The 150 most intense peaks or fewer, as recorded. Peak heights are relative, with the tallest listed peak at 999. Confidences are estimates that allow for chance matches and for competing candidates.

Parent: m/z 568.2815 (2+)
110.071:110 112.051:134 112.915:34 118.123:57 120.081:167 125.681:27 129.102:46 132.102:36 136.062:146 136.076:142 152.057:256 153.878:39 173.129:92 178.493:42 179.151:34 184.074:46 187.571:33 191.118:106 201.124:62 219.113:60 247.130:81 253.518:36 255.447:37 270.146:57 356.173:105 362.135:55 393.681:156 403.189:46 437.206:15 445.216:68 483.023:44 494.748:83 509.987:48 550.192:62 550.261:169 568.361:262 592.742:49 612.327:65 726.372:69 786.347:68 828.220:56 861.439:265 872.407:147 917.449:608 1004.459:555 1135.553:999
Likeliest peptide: FAHKQNYDL (very strong)
Modifications: none
Formula: C52H74N14O15
Precursor error: +2.3 ppm
Matched intensity: 58%
Bonds covered: 7 of 8
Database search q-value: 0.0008
Protein: Vacuolar fusion protein MON1 homolog B (MON1B, Q7L1V2)
Measured neutral mass: 1134.548 Da
What each peak is: 1135.553 [prec]; 917.449 [y7]; 1004.459 [b8]; 120.081 [imm. F]; 872.407 [b7-NH3]; 136.076 [imm. Y]; 110.071 [imm. H]; 191.118 [a2]; 356.173 [b3]; 494.748 [y8^2+]; 247.130 [y2]; 726.372 [b6]; 445.216 [b7^2+]; 612.327 [b5]; 219.113 [b2]; 132.102 [y1]

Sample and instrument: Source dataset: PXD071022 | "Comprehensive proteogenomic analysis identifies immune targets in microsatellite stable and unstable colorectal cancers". The sample analysed here came from Homo sapiens. The sample: material: primary tumor tissue (rectum); clinical group: rectum adenocarcinoma; extract: HLA class I peptides (W6/32 immunoprecipitation). Data were acquired on peptides that had not been treated with a protease. The instrument in this experiment was Orbitrap Ascend.